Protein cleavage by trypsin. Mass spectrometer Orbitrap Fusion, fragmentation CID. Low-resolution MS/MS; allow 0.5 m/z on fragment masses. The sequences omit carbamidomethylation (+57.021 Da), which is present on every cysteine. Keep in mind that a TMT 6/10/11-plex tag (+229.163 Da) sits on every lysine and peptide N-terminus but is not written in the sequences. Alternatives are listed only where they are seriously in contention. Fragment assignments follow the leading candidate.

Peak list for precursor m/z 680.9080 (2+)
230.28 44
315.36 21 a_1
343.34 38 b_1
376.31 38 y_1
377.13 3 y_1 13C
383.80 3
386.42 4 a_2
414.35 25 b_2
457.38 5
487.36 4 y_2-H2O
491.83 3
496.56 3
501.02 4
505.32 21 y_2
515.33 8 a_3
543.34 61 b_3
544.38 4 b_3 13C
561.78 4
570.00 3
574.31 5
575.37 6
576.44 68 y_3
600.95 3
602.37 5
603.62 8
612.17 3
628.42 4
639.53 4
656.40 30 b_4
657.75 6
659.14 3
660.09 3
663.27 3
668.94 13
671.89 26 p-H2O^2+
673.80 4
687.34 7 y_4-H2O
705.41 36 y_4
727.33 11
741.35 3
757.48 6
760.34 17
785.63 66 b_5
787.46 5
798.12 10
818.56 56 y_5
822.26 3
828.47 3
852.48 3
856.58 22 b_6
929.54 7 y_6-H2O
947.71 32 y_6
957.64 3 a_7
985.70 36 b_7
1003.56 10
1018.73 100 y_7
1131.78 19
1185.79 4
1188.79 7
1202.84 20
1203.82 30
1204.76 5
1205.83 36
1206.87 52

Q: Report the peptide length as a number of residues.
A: 8 residues in total.

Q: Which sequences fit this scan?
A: {"IAELEAEK": 0.99}

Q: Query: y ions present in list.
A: y1, y2, y3, y4, y5, y6 and y7.

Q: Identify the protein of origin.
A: rRNA-processing protein EFG1 (PAPYR_4074, A0ABQ8URK5), residues 28 to 35.